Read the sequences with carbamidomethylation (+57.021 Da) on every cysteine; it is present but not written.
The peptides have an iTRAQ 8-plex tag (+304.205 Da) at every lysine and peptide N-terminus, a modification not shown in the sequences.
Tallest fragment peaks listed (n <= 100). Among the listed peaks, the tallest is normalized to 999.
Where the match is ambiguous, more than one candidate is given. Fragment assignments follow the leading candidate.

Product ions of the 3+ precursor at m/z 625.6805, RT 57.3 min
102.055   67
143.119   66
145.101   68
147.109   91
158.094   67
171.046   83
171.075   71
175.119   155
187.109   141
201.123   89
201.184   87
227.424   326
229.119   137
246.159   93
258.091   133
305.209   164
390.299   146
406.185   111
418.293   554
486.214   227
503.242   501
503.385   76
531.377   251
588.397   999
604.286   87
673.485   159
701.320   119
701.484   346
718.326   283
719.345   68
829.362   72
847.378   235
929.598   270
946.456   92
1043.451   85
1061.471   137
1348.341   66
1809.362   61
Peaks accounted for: y1 +R = 175.12, y2 +A = 246.16, y3 +C = 406.19, y4 +P = 503.24, y5 +T = 604.29, y6 +N = 718.33, y7 +E = 847.38, y8 +V = 946.46, y9 +D = 1061.47, b1 +L = 418.29, b2 +L = 531.38, b3 +G = 588.40, b4 +I = 701.48, b6 +LD = 929.60, y1-NH3 = 158.09, y4-NH3 = 486.21, y7-H2O = 829.36, y9-H2O = 1043.45, a1 = 390.30, a2 = 503.39, internal LD-CO = 201.12, internal LD = 229.12, internal PC = 258.09, E immonium = 102.06
Proposed peptide: LLGILDVENTPCAR
P(correct): 0.99
Chemical formula: C74[13C]7H139N22[15N]O25S
Monoisotopic mass: 1874.0238 Da
Precursor error: -2.2 ppm
Share of listed intensity explained: 77%
Backbone bonds with an ion: 13 of 13
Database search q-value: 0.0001
Protein's organism: Capra hircus
Neutral mass: 1874.020 Da
Residues whose order the peaks leave open: none

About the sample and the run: Taxonomy: Capra hircus. The sample: strain: Anhui white goat; material: ovary; itraq mix: prepubertal and pubertal ovaries. The digest was prepared with trypsin. Which instrument? Q Exactive HF.